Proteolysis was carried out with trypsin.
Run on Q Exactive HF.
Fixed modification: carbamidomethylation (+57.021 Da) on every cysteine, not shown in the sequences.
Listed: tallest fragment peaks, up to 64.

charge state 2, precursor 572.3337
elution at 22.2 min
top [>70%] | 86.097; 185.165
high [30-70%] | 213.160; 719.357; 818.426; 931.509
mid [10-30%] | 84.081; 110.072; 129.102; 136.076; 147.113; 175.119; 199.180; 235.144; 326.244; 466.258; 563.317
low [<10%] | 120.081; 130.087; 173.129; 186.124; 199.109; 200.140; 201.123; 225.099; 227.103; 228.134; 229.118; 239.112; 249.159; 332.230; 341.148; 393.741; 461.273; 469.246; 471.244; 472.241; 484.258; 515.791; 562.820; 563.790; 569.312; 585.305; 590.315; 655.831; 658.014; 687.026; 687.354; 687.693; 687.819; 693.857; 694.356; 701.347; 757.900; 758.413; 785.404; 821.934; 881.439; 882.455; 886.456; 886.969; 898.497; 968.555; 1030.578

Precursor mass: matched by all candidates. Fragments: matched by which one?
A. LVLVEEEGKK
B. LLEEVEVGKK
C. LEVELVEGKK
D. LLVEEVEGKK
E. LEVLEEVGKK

A, that is, LVLVEEEGKK.

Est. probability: 99%
Fragment matches:
84.08: immonium K-NH3
86.10: immonium L/I
129.10: y1-H2O
130.09: y1-NH3
147.11: y1
185.17: a2
186.12: int. GK
201.12: int. VE-CO
213.16: b2
229.12: int. VE
326.24: b3
332.23: y3
461.27: y4
466.26: y8^2
471.24: int. LVEE
515.79: y9^2
590.32: y5
701.35: y6-H2O
719.36: y6
818.43: y7
931.51: y8
1030.58: y9